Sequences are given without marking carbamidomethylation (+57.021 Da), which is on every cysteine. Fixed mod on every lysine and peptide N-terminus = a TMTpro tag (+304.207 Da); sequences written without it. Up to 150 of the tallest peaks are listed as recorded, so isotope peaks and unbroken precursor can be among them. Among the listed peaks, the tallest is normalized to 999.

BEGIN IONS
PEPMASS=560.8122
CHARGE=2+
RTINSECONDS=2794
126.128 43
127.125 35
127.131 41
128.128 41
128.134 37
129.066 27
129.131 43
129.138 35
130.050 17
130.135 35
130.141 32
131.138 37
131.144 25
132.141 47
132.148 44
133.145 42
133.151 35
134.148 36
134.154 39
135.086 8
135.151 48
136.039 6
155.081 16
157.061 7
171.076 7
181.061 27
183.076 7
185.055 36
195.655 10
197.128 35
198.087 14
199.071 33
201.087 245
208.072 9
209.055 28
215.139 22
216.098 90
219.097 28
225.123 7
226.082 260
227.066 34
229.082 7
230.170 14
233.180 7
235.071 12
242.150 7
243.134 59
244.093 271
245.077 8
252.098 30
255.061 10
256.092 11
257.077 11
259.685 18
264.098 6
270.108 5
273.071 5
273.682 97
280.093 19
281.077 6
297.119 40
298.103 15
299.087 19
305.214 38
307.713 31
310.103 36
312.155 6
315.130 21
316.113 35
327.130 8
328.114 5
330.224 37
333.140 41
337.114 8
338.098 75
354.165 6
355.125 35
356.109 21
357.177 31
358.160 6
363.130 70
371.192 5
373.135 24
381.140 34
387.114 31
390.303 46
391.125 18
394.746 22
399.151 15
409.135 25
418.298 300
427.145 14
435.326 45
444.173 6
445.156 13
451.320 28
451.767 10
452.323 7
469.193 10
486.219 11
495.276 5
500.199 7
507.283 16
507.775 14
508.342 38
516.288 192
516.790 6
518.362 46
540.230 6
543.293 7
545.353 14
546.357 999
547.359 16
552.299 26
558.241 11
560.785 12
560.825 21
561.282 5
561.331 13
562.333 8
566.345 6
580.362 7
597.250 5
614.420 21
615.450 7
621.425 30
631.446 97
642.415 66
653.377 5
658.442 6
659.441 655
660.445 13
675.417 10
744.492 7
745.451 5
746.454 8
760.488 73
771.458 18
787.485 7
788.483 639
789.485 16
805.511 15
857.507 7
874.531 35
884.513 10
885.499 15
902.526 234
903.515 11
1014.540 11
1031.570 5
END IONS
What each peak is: b2 = 546.357, b3 = 659.441, b4 = 788.483, b1 = 418.298, internal EN = 244.093, internal EN-H2O = 226.082, y2-H2O = 201.087, b5 = 902.526, a3 = 631.446, internal EN-CO = 216.098, a4 = 760.488, b3-NH3 = 642.415, internal IE = 243.134, reporter = 135.151, reporter = 132.141, a2 = 518.362, a1 = 390.303, reporter = 132.148, reporter = 126.128, reporter = 129.131, reporter = 133.145, reporter = 128.128, reporter = 127.131, y3 = 333.140, reporter = 134.154, whole tag = 305.214, reporter = 128.134, reporter = 131.138, reporter = 134.148, reporter = 130.135, internal ENE-H2O = 355.125, reporter = 127.125, y3-NH3 = 316.113, reporter = 129.138, a5 = 874.531, reporter = 133.151, reporter = 130.141, internal IEN = 357.177, y2 = 219.097, precursor-NH3^2+ = 552.299, reporter = 131.144, internal ENE = 373.135, internal IE-CO = 215.139, y3-H2O = 315.130, b4-NH3 = 771.458, b4 13C = 789.485, b2 13C = 547.359, b5-NH3 = 885.499, y4-NH3 = 445.156, b3 13C = 660.445, b6-NH3 = 1014.540, internal IENE = 486.219, y5-NH3 = 558.241, b5-H2O = 884.513, internal IE-H2O = 225.123, internal QI = 242.150, y4-H2O = 444.173, b6 = 1031.570, internal QIE = 371.192
Top candidate: LQIENEA
Match confidence: 98%
Competing matches: none
PTMs: only the fixed ones
Molecular formula: C42[13C]7H82N10[15N]2O17
Error: +0.2 ppm
Cleavages seen: 6 of 6
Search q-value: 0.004
Peptide ends: one end was not made by the enzyme

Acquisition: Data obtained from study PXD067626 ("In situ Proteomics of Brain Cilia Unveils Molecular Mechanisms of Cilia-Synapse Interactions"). organism=Mus musculus. Experimental condition: extract: streptavidin-enriched biotinylated proteins; fraction: fraction 1. Proteins were proteolysed with trypsin. Ions fragmented via HCD.